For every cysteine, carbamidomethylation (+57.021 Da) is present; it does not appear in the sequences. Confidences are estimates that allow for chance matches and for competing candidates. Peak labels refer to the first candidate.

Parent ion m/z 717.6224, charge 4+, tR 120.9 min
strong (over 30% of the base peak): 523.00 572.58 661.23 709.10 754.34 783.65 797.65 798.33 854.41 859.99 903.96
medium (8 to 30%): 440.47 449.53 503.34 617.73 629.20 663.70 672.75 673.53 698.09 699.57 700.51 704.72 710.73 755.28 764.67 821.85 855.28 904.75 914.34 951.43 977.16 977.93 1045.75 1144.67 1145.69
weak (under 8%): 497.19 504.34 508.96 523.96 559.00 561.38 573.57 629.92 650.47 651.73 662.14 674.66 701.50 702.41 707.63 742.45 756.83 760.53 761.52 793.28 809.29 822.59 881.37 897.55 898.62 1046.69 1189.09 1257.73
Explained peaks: 440.47 y7^2, 661.23 y11^2, 710.73 y12^2, 754.34 y13^2, 797.65 y14^2, 854.41 y15^2, 903.96 y16^2, 977.16 y17^2, 1045.75 y18^2, 503.34 y13^3 or b4-H2O
Ranking:
- QYNDGLSHFVISSVSPTRYELIVDK	0.99
Modified residues: none | Theoretical neutral mass: 2866.4501 Da | Matched intensity: 33% | Backbone bonds with an ion: 9 of 24 | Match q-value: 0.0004 | From protein: Laminin subunit alpha-4 (LAMA4, Q16363) | Organism: Homo sapiens

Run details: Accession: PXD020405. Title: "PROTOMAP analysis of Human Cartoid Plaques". The biological source of the sample is Homo sapiens. The study compares the proteome of ruptured (ulcerated) regions of human carotid atherosclerotic plaques with stable plaque tissue from the same specimens, using the PROTOMAP approach. Recorded for this sample: material: carotid atherosclerotic plaque tissue; clinical group: carotid atherosclerosis; method: SDS-PAGE in-gel tryptic digest, label-free LC-MS/MS; fraction: gel band 2. Digestion of the proteins employed trypsin. The method of fragmentation was CID. Fragment m/z values are accurate only to about 0.5.